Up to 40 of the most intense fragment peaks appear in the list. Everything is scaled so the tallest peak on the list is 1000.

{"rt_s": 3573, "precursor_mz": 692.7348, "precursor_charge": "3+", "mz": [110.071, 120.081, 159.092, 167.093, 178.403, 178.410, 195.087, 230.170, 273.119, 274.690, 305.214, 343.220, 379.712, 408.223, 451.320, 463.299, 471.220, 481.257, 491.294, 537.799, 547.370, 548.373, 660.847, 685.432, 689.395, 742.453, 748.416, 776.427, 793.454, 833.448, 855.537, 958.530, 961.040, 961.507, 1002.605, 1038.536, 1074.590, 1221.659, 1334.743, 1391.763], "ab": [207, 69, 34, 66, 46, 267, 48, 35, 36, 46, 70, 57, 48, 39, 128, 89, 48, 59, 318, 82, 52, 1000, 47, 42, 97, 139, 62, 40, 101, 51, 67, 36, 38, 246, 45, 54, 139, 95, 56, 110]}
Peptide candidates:
1. [TMTpro]-WPTSGQLFLGHPK[TMTpro] [99%]
Calculated monoisotopic mass: 2075.1813 Da
Error: +0.6 ppm
Cleavages seen: 11 of 12
Peak identities: 110.071 [immonium H], 120.081 [immonium F], 159.092 [immonium W], 167.093 [GH-CO internal], 195.087 [GH internal], 273.119 [SGQ internal], 274.690 [y2²⁺], 305.214 [cleaved tag], 343.220 [y3²⁺], 451.320 [y1], 463.299 [a1], 471.220 [PTSGQ internal], 491.294 [b1], 548.373 [y2], 685.432 [y3], 689.395 [b3], 742.453 [y4], 776.427 [b4], 793.454 [y12²⁺], 833.448 [b5], 855.537 [y5], 961.507 [b6], 1002.605 [y6], 1074.590 [b7], 1221.659 [b8], 1334.743 [b9], 1391.763 [b10]

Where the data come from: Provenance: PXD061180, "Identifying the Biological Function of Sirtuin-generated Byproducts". The sample under study is from Homo sapiens. Conditions of this sample: strain: HCT116; material: cell lysate; extract: soluble fraction after 48-58 °C heat gradient; multiplexed treatments: water control, O-acetyl-ADP-ribose, ADP-ribose, nicotinamide, NAD, AMP (1 mM each). Digestion protease: trypsin. Spectra were recorded on Orbitrap Fusion Lumos using HCD fragmentation.